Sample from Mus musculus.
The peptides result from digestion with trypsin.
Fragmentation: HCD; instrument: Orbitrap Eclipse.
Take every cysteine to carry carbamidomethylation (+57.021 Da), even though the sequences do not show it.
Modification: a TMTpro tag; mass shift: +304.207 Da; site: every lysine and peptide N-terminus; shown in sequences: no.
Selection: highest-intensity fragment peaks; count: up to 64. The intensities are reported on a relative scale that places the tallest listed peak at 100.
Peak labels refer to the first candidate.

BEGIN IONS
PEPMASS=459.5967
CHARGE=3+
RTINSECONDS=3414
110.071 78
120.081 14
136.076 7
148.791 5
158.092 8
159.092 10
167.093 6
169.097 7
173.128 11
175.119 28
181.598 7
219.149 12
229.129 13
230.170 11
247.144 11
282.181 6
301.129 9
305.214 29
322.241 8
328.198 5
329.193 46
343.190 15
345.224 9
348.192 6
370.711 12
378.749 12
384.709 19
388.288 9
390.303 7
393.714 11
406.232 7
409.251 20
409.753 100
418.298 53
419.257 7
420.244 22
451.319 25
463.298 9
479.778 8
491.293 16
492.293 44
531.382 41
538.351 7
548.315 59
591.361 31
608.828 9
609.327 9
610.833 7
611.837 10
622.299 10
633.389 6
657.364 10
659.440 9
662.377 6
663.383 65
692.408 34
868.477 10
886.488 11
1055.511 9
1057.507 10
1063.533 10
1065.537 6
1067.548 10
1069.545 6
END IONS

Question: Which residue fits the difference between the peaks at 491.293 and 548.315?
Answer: Difference 57.022, in line with glycine (G) (residue mass 57.021).

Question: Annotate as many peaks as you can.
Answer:
  175.12 y1 +R
  345.22 y3 +VA
  492.29 y4 +F
  591.36 y5 +V
  692.41 y6 +T
  886.49 y8 +GH
  491.29 b1 +W
  548.32 b2 +G
  343.19 b3++ +H
  393.71 b4++ +T
  158.09 y1-NH3
  229.13 y2-NH3
  328.20 y3-NH3
  406.23 y7-H2O++
  868.48 y8-H2O
  384.71 b4-H2O++
  463.30 a1
  348.19 int. TVF
  110.07 H immonium
  120.08 F immonium
  159.09 W immonium
  305.21 whole tag

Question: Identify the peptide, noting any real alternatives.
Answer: WGHTVFVAR (99%)